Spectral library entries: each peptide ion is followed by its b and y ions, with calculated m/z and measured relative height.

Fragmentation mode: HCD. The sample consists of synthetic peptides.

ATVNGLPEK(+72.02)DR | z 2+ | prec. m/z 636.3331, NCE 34
173.092/7 <b2+>
175.119/20 <y1+>
272.160/2 <b3+>
290.146/2 <y2+>
358.682/5 <y5++>
443.225/2 <b5+>
490.262/5 <y3+>
619.305/3 <y4+>
716.357/100 <y5+>
829.441/10 <y6+>
886.463/22 <y7+>
1000.506/29 <y8+>
1099.574/7 <y9+>

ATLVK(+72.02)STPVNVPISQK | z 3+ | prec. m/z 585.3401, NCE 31
147.113/22 <y1+>
173.092/16 <b2+>
275.171/8 <y2+>
286.176/6 <b3+>
286.674/23 <y5++>
293.184/1 <b5++>
362.203/29 <y3+>
385.245/13 <b4+>
387.224/4 <b7++>
435.750/5 <b8++>
475.287/13 <y4+>
491.290/12 <y9++>
572.340/100 <y5+>
671.409/15 <y6+>
773.440/7 <b7+>
785.452/41 <y7+>
884.520/5 <y8+>
969.562/11 <b9+>
981.573/14 <y9+>
1083.604/1 <b10+>

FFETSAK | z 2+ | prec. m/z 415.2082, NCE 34
147.113/100 <y1+>
218.150/49 <y2+>
268.140/12 <y5++>
305.182/52 <y3+>
406.230/66 <y4+>
535.272/88 <y5+>
682.341/76 <y6+>